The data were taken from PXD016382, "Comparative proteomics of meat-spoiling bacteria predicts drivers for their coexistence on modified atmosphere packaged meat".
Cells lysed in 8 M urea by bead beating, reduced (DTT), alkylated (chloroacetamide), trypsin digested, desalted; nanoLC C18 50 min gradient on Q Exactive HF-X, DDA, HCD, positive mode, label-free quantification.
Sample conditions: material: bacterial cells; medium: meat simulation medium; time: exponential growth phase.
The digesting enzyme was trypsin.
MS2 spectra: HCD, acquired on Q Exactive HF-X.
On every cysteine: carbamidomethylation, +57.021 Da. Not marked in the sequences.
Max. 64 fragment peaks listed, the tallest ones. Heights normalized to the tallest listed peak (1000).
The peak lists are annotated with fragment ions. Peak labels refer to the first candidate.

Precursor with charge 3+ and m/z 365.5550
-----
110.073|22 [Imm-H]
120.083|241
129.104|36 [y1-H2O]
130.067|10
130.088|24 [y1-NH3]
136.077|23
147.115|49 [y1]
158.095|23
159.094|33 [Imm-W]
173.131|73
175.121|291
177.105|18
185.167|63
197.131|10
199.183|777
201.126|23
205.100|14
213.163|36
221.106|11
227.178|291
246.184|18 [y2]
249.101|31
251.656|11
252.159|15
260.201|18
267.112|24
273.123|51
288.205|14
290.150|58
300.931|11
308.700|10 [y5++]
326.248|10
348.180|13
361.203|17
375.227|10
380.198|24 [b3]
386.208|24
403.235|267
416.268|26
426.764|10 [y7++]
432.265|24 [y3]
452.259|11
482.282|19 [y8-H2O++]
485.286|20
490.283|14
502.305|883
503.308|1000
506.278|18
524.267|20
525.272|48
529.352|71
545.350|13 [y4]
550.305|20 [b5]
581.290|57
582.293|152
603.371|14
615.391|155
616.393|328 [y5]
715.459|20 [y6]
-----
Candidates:
1. IEHVAIWVK (confidence 90%)
Chemical formula: C53H83N13O12
Monoisotopic mass: 1093.6284 Da
Precursor mass error: +13.5 ppm
Intensity explained: 12%
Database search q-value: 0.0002
Species: Carnobacterium maltaromaticum
Observed mass: 1093.643 Da